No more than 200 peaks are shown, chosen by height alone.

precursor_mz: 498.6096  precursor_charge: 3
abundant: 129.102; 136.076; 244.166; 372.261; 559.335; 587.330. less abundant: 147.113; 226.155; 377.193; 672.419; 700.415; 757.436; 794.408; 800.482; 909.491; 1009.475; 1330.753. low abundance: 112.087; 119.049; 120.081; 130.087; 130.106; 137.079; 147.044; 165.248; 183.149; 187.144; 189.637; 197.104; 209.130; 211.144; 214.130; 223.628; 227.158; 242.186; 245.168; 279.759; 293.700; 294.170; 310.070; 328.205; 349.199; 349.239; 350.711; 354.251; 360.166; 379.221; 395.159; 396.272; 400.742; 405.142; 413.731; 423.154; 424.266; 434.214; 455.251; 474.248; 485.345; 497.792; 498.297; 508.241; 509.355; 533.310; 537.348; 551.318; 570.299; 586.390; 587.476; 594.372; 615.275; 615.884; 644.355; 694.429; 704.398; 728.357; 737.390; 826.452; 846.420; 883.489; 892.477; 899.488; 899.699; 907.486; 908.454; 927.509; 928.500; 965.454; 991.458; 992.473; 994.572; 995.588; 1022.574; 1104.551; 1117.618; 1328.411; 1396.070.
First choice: YGRPLLGC[Trioxidation]TIKPK [probable, 90%]
Theoretical neutral mass: 1492.8072 Da
Cleavages seen: 11 of 12
Neutral mass: 1492.807 Da
Order not fixed by the main ion series: G2-R3
Matched peaks:
- R-NH3 immonium, 112.087
- y1-H2O+, 129.102
- y1-NH3+, 130.087
- y1-H2O+ iso1, 130.106
- Y immonium, 136.076
- Y immonium iso1, 137.079
- y1+, 147.113
- int PL-CO, 183.149
- int PL, 211.144
- int GR, 214.130
- y2-H2O+, 226.155
- y2-H2O+ iso1, 227.158
- int IK, 242.186
- y2+, 244.166
- y2+ iso1, 245.168
- y5++, 293.700
- b5++, 294.170
- int GC[Trioxidation]T, 310.070
- a3+, 349.199
- b6++, 350.711
- y3-H2O+, 354.251
- b3-NH3+, 360.166
- y3+, 372.261
- b3+, 377.193
- b7++, 379.221
- int LGC[Trioxidation]T, 423.154
- int GRPL, 424.266
- b4+, 474.248
- y4+, 485.345
- a5+, 559.335
- b5-NH3+, 570.299
- y5+, 586.390
- b5+, 587.330
- a6+, 672.419
- b6+, 700.415
- y6+, 737.390
- b7+, 757.436
- y7+, 794.408
- y8+, 907.486
- b9-H2O+, 991.458
- b9+, 1009.475
- b10-H2O+, 1104.551
- y12+, 1330.753

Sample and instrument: The sample analysed here came from Arabidopsis thaliana. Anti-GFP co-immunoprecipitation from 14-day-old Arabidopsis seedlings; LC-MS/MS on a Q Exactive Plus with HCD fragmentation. Recorded for this sample: material: seedlings; time: 14 days; extract: anti-GFP co-immunoprecipitate. Cleaved with trypsin. Fragment peaks have been charge-reduced to 1+ wherever their charge could be determined.